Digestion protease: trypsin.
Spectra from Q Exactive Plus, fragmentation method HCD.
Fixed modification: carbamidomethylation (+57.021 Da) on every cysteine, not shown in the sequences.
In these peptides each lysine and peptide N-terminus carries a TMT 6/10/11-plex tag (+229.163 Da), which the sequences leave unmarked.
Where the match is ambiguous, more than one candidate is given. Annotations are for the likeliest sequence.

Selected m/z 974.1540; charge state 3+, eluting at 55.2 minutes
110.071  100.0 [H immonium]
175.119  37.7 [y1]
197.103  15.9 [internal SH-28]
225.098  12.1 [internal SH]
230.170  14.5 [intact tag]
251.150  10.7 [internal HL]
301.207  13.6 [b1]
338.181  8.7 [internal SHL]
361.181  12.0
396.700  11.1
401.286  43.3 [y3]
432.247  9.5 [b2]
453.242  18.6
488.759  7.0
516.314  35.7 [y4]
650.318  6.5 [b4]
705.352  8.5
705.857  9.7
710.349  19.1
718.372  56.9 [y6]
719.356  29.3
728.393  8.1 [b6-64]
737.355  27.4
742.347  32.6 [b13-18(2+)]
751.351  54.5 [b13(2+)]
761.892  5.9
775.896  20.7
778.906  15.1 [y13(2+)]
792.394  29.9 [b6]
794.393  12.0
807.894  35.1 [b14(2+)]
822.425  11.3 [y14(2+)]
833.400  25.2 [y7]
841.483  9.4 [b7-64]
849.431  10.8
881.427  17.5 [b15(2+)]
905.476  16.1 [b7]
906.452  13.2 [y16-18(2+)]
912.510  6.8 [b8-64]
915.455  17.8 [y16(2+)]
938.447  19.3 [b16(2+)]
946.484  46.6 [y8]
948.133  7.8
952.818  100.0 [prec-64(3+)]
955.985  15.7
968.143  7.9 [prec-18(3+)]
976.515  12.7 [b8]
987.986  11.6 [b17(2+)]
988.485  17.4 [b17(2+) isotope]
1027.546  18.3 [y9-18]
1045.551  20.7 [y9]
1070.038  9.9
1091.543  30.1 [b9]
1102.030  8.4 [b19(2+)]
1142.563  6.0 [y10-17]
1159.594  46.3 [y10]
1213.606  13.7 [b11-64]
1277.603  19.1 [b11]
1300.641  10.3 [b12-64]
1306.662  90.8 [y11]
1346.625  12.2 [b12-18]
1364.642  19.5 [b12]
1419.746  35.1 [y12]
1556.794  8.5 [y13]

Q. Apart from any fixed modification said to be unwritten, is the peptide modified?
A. Yes, it is modified: oxidation on M3.

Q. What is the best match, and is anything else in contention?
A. AMM(ox)AAALADGESHLFNVLDSDDLIR (fairly confident, 95%)

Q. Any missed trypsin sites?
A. It has none.